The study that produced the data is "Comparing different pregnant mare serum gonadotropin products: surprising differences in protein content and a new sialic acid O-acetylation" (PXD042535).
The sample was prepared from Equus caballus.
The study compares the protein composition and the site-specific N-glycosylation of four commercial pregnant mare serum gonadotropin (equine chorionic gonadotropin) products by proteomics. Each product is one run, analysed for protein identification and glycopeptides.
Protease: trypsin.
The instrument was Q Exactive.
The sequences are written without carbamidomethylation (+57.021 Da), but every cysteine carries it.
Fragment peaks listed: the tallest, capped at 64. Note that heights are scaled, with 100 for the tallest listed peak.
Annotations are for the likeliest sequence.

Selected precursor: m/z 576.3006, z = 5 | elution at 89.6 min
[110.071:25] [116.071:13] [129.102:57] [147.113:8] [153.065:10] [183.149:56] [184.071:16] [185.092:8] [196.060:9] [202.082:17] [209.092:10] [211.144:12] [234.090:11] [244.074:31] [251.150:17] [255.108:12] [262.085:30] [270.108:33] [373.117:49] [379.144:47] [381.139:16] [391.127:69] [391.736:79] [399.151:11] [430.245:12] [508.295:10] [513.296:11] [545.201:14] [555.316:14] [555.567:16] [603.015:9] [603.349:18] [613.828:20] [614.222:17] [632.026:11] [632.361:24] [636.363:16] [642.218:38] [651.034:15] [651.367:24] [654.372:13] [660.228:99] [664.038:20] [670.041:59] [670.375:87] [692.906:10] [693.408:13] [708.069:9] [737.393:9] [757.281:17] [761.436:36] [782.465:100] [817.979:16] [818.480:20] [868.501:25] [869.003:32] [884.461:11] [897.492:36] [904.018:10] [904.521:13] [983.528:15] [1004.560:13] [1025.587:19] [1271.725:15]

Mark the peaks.
| m/z | ion |
|---|---|
| 110.071 | immonium H |
| 129.102 | y1-18 |
| 147.113 | y1 |
| 183.149 | int(PL-28) |
| 184.071 | int(GGS-18) |
| 202.082 | int(GGS) |
| 211.144 | int(PL) |
| 234.090 | a2 |
| 244.074 | b2-18 |
| 251.150 | int(IH) |
| 262.085 | b2 |
| 270.108 | int(PGD) |
| 373.117 | b3-18 |
| 391.127 | b3 |
| 391.736 | y6(2+) |
| 399.151 | int(EPGD) |
| 430.245 | y3 |
| 513.296 | y8(2+) |
| 545.201 | b5 |
| 603.015 | y15(3+) |
| 603.349 | y15(3+)+i |
| 632.026 | y16(3+) |
| 632.361 | y16(3+)+i |
| 636.363 | y10(2+) |
| 642.218 | b6-18 |
| 651.034 | y17(3+) |
| 651.367 | y17(3+)+i |
| 660.228 | b6 |
| 670.041 | y18(3+) |
| 670.375 | y18(3+)+i |
| 692.906 | y11(2+) |
| 693.408 | y11(2+)+i |
| 757.281 | b7 |
| 761.436 | y12(2+) |
| 782.465 | y6 |
| 817.979 | y13(2+) |
| 818.480 | y13(2+)+i |
| 868.501 | y14(2+) |
| 869.003 | y14(2+)+i |
| 897.492 | y7 |
| 904.018 | y15(2+) |
| 904.521 | y15(2+)+i |
| 1004.560 | y18(2+) |
| 1025.587 | y8 |
| 1271.725 | y10 |

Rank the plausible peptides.
CTEPGDPLGGSATIHLFVKDPVRPWK [99%]

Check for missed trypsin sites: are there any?
The count is 1, after K19.